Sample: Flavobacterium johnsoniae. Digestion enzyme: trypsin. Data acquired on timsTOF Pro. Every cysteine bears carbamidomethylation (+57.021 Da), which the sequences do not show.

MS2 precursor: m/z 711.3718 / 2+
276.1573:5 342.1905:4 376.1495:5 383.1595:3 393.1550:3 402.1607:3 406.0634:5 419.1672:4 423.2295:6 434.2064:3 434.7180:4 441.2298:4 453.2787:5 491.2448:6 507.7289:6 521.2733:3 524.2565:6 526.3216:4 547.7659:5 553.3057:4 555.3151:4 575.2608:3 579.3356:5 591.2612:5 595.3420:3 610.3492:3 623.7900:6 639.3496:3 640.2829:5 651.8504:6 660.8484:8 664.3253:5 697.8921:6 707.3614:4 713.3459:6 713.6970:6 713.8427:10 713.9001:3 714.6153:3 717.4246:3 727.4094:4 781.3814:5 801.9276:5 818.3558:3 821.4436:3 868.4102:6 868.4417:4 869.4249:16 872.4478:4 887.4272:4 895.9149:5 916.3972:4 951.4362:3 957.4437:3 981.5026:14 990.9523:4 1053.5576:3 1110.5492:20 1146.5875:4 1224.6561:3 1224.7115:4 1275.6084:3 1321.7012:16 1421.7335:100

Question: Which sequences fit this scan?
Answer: TPLELSFMQVEK, probability 0.99

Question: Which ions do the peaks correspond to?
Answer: 276.1573 (y2), 423.2295 (b4-H2O), 434.7180 (y7 2+), 441.2298 (b4), 651.8504 (y11-H2O 2+), 660.8484 (y11 2+), 781.3814 (y6), 868.4102 (y7), 981.5026 (y8), 1110.5492 (y9), 1146.5875 (b10), 1275.6084 (b11), 1421.7335 (prec)